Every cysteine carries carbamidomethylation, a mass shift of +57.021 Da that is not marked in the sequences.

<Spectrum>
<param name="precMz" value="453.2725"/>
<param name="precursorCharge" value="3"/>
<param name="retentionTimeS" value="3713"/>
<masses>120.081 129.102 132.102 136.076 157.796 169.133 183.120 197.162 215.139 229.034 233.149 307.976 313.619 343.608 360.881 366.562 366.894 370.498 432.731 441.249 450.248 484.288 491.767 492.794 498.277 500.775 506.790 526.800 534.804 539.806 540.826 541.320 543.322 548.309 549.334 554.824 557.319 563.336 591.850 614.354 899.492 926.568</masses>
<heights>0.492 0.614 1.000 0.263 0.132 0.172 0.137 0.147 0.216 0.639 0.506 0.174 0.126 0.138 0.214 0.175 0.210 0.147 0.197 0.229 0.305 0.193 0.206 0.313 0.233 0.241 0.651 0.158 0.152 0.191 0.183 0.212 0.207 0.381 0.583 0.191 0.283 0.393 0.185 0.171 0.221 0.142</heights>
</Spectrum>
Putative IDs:
#1 KERDLKEILTL: 90%
Molecular formula: C60H108N16O19; Error: -1.5 ppm; Matched intensity: 34%; Protein: DCC-interacting protein 13-alpha (APPL1, Q9UKG1); Residues: 119-129; Observed mass: 1356.796 Da; Order not fixed by the main ion series: K1-E7
Identified fragments:
132.10: y1
215.14: y2-H2O
233.15: y2
441.25: b7-H2O++
450.25: b7++
498.28: b8-NH3++
506.79: b8++
554.82: b9-NH3++
563.34: b9++
899.49: b7

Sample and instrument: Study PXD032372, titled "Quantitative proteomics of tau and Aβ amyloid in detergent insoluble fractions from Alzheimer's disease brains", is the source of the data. Sampled organism(s): Homo sapiens. Conditions of this sample: material: frontal cortex; clinical group: Alzheimer's disease. Proteolytic enzyme: Lys-N. Tandem mass spectra were obtained on Orbitrap Eclipse by means of HCD fragmentation.